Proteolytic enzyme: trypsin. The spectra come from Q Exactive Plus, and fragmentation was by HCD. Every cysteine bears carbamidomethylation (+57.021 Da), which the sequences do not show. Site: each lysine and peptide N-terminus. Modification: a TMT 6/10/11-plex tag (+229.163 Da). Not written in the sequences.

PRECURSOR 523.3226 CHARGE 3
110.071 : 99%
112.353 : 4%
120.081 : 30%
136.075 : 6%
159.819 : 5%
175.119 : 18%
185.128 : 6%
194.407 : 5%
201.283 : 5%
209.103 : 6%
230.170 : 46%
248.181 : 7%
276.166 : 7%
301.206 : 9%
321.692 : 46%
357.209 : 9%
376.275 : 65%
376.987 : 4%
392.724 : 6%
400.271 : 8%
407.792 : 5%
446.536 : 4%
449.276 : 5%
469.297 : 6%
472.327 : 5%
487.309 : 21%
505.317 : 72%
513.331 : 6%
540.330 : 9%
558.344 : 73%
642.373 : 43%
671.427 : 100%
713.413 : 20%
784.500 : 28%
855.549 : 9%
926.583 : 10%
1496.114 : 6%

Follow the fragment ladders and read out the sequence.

Precursor: m/z 523.3226; charge: 3+; neutral mass: 1566.946 Da.

From the C-terminus, the y series, with water plus one proton (19.018) as its origin:
y1 376.275: +357.257 = K(+229.16)
y2 505.317: +129.042 = E
y3 642.373: +137.056 = H
y4 713.413: +71.040 = A
What is left from the last y ion to MH+: 854.54 = an unassigned stretch

The b series is read from the N-terminus and starts from a proton (1.007):
b1 301.206: +300.199 = A with the terminal +229.16
b2 400.271: +99.065 = V
b3 487.309: +87.038 = S
b4 558.344: +71.035 = A
b5 671.427: +113.083 = L/I
b6 784.500: +113.073 = L/I
b7 855.549: +71.049 = A
b8 926.583: +71.034 = A
Step from the final b ion to the whole peptide (MH+ - H2O): 623.36 = an unassigned stretch

Record: peptide AVSALLAAHEK, matched; mass 1566.950 Da, calculated. The masses do not tell L from I, so that choice is not read from the ladders.

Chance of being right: 0.99
Annotation:
y(1) 376.275
y(2) 505.317
y(3) 642.373
y(3)²⁺ 321.692
y(4) 713.413
y(4)²⁺ 357.209
y(5)²⁺ 392.724
y(6)²⁺ 449.276
b(1) 301.206
b(2) 400.271
b(3) 487.309
b(4) 558.344
b(5) 671.427
b(6) 784.500
b(7) 855.549
b(8) 926.583
b(3)-H2O 469.297
b(4)-H2O 540.330
internal-AL 185.128
internal-AH 209.103
immonium H 110.071
tag ion 230.170